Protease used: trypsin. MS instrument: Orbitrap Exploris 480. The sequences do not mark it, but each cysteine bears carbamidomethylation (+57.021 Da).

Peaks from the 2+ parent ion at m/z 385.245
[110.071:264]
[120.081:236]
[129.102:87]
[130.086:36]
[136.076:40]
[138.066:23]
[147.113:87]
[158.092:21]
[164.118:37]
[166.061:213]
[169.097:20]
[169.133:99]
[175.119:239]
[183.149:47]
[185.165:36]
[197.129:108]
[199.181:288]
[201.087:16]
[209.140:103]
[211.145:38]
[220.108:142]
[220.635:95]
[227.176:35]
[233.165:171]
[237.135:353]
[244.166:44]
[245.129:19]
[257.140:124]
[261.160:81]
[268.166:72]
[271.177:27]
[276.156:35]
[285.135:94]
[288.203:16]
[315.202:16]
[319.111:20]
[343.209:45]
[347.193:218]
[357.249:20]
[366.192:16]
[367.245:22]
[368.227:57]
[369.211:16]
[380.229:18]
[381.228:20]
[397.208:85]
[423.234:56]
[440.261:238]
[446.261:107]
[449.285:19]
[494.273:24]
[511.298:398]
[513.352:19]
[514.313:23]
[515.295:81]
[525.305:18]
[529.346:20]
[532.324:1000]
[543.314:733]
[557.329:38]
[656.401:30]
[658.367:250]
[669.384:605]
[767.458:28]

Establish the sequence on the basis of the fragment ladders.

The precursor at m/z 385.245, charge 2+, has a neutral mass of 768.475 Da.

y ions: C-terminus first, starting mass water plus a proton (19.018):
y1 147.113: +128.095 = K
y2 276.156: +129.043 = E
y3 347.193: +71.037 = A
y4 446.261: +99.068 = V
y5 543.314: +97.053 = P
y6 656.401: +113.087 = L/I
The whole peptide (MH+) lies 113.08 above the last y ion, matching L/I

The peptide matched here is LLPVAEK; its mass is calculated as 768.475 Da. Caveat: nothing in these steps tells L from I.

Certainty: 0.99
Ions assigned:
147.113 → y1
276.156 → y2
347.193 → y3
446.261 → y4
543.314 → y5
656.401 → y6
227.176 → b2
129.102 → y1-H2O
130.086 → y1-NH3
525.305 → y5-H2O
199.181 → a2
268.166 → int PVA
397.208 → int PVAE